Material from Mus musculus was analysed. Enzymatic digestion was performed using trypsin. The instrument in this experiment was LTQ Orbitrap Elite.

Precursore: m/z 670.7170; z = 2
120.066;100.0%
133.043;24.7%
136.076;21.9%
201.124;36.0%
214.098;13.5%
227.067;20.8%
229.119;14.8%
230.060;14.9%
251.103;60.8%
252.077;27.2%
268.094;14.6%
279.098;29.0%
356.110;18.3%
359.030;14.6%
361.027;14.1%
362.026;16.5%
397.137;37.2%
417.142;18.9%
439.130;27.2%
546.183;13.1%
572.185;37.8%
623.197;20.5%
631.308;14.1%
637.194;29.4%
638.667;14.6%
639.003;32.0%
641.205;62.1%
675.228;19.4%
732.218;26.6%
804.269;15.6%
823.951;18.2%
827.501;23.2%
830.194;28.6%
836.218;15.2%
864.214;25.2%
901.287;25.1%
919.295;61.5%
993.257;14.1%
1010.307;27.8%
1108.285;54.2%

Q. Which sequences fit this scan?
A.
* DYC(cam)S(ph)EEEDIT, near certain

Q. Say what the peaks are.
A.
m/z 120.066: y1
m/z 279.098: b2
m/z 439.130: b3
m/z 864.214: b6
m/z 993.257: b7
m/z 1108.285: b8
m/z 637.194: b5-H3PO4
m/z 1010.307: b8-H3PO4
m/z 251.103: a2
m/z 836.218: a6
m/z 133.043: immonium C(cam)
m/z 136.076: immonium Y

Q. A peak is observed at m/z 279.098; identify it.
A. For m/z 279.098, the assignment is b2: the first 2 residues (DY), charge 1+.

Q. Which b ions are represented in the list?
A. b2, b3, b6, b7 and b8.